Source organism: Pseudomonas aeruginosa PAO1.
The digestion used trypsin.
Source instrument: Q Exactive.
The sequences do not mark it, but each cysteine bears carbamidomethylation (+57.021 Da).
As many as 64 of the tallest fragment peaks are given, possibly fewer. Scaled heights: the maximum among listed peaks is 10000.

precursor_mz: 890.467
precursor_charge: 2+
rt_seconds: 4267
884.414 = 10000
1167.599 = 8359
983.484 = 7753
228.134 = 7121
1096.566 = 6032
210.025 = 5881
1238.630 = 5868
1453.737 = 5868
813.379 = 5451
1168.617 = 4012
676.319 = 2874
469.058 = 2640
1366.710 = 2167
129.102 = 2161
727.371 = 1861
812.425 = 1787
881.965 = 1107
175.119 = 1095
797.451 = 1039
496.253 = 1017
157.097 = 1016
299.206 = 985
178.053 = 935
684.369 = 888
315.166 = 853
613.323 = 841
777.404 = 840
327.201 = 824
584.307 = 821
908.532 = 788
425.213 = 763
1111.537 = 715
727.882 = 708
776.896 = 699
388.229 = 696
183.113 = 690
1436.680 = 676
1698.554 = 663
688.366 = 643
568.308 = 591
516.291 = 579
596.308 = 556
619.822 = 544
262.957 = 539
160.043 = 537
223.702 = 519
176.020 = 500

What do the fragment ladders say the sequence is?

From precursor m/z 890.467 and charge 2+, the neutral mass comes to 1778.919 Da.

The y ladder begins at 19.018 (water plus a proton) and is read from the C-terminus:
y1 175.119: +156.101 = R
y ion 388.229: +213.110 = a mass that would fit G + R, or N + V
y ion 516.291: +128.062 = Q
y ion 676.319: +160.028 = C(+57.02)
y ion 813.379: +137.060 = H
y ion 884.414: +71.035 = A
y ion 983.484: +99.070 = V
y ion 1096.566: +113.082 = L/I
y ion 1167.599: +71.033 = A
y ion 1238.630: +71.031 = A
y ion 1453.737: +215.107 = a mass that would fit K + S, or N + T, or Q + S
Interval from the last y ion to the full peptide (MH+): 326.19 = an open gap

b ions, from the N-terminus, starting at a proton (1.007):
b ion 157.097: +156.090 = a mass that would fit R, or G + V
b ion 228.134: +71.037 = A
b ion 327.201: +99.067 = V
b ion 613.323: +286.122 = an open gap
b ion 684.369: +71.046 = A
b ion 797.451: +113.082 = L/I

Combined: <gap 156.090>AV<gap 215.107>AALVAHCQ<gap 213.110>R. These steps give only the mass of each gap. L = Leu or Ile.

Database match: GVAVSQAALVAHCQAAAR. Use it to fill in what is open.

GV weighs 156.090, for the gap of 156.090.
SQ weighs 215.091, for the gap of 215.107.
AAA weighs 213.111, for the gap of 213.110.
The peptide's calculated mass is 1778.921 Da.

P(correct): 0.99
Fragment matches: 129.102 -> a_2, 157.097 -> b_2, 175.119 -> y_1, 228.134 -> b_3, 299.206 -> a_4, 315.166 -> int. VSQ, 327.201 -> b_4, 388.229 -> y_4, 516.291 -> y_5, 584.307 -> y_11^2+, 596.308 -> b_7-NH3, 613.323 -> b_7, 619.822 -> y_12^2+, 676.319 -> y_6, 684.369 -> b_8, 727.371 -> y_14^2+, 776.896 -> y_15^2+, 777.404 -> y_15^2+ M+1, 797.451 -> b_9, 812.425 -> y_16^2+, 813.379 -> y_7, 881.965 -> precursor-NH3^2+, 884.414 -> y_8, 983.484 -> y_9, 1096.566 -> y_10, 1167.599 -> y_11, 1238.630 -> y_12, 1366.710 -> y_13, 1436.680 -> y_14-NH3, 1453.737 -> y_14